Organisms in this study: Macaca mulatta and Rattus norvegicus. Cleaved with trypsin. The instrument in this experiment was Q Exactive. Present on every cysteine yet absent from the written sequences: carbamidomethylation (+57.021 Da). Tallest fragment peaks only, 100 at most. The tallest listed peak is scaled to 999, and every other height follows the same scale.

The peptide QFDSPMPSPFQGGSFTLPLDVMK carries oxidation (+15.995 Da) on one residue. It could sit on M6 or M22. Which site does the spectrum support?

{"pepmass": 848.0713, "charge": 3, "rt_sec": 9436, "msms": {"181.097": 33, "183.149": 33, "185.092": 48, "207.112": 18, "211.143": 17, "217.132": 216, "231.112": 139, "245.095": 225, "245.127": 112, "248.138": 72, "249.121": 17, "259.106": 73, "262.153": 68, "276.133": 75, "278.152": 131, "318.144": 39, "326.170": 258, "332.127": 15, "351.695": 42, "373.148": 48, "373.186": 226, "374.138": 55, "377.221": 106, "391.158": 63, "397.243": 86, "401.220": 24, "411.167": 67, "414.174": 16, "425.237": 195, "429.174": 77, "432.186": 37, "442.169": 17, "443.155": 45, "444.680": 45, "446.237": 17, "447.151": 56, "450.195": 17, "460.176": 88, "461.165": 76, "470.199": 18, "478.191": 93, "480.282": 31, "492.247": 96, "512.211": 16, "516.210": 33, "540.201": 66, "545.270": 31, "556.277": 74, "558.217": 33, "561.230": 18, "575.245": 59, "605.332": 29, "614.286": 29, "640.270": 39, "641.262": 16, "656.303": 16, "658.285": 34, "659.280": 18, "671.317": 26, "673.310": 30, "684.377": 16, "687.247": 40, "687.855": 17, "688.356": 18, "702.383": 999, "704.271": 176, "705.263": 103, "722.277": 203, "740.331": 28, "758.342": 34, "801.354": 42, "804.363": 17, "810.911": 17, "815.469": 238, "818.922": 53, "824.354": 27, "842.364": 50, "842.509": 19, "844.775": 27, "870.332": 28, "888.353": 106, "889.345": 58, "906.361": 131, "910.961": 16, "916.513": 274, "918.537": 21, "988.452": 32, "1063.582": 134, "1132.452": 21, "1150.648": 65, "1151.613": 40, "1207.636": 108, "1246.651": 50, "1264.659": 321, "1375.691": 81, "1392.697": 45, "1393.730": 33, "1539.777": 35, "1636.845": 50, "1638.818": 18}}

Site assignment: M6 (QFDSPM(ox)PSPFQGGSFTLPLDVMK). Ion evidence (y(6)+ at 702.383, y(8)+ at 916.513 and y(12)+ at 1264.659) fits M6, not M22.

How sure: 0.99
Peaks accounted for: LP-CO internal 183.149; SP internal 185.092; LP internal 211.143; PF-CO internal 217.132; FT-H2O internal 231.112; PM(ox) internal 245.095; PF internal 245.127; a(2)+ 248.138; FT internal 249.121; b(2)-NH3+ 259.106; b(2)+ 276.133; y(2)+ 278.152; PLD internal 326.170; SPM(ox) internal 332.127; y(6)++ 351.695; b(3)-H2O+ 373.148; PFQ internal 373.186; b(3)-NH3+ 374.138; y(3)+ 377.221; b(3)+ 391.158; PLDV internal 425.237; DSPM(ox) internal 447.151; a(4)+ 450.195; b(4)-H2O+ 460.176; b(4)-NH3+ 461.165; b(4)+ 478.191; y(4)+ 492.247; PLDVM internal 556.277; b(5)-NH3+ 558.217; b(5)+ 575.245; y(5)+ 605.332; b(6)-CH4SO+ 658.285; y(6)-H2O+ 684.377; y(13)-H2O++ 687.855; y(13)-H2O++ M+1 688.356; y(6)+ 702.383; b(6)-H2O+ 704.271; b(6)+ 722.277; y(7)+ 815.469; y(15)++ 818.922; b(8)-CH4SO+ 842.364; b(8)-H2O+ 888.353; b(8)-NH3+ 889.345; b(8)+ 906.361; y(17)++ 910.961; y(8)+ 916.513; y(9)+ 1063.582; y(11)+ 1207.636; y(12)-H2O+ 1246.651; y(12)+ 1264.659; y(13)-NH3+ 1375.691; y(14)+ 1539.777; y(15)+ 1636.845